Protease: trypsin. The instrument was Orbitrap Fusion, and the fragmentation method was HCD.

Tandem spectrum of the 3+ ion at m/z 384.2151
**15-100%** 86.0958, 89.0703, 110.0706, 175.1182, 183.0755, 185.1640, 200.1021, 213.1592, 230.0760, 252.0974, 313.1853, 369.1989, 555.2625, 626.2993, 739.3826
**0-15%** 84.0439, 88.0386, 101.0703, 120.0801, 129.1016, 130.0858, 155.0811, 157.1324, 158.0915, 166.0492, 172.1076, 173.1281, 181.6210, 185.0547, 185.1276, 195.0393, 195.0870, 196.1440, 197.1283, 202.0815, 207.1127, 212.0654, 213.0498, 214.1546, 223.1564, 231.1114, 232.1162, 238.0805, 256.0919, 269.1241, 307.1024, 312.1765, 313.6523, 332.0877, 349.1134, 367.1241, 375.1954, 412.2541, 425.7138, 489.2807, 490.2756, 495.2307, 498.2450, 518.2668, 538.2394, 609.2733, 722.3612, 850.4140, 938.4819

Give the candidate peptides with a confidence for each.
VIAQIAGEGHR - 99%

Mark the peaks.
- imm E-H2O, 84.0439
- imm L/I, 86.0958
- imm Q, 101.0703
- imm H, 110.0706
- internal-IA-CO, 157.1324
- y1-NH3, 158.0915
- internal-AQ-CO, 172.1076
- y1, 175.1182
- internal-IA, 185.1276
- a2, 185.1640
- internal-GH, 195.0870
- internal-AQ, 200.1021
- b2, 213.1592
- y2, 312.1765
- internal-IAQ, 313.1853
- y6^2, 313.6523
- y3, 369.1989
- b4, 412.2541
- y8-NH3^2, 425.7138
- y4, 498.2450
- y5-NH3, 538.2394
- y5, 555.2625
- y6-NH3, 609.2733
- y6, 626.2993
- y7-NH3, 722.3612
- y7, 739.3826
- y8-NH3, 850.4140
- y9, 938.4819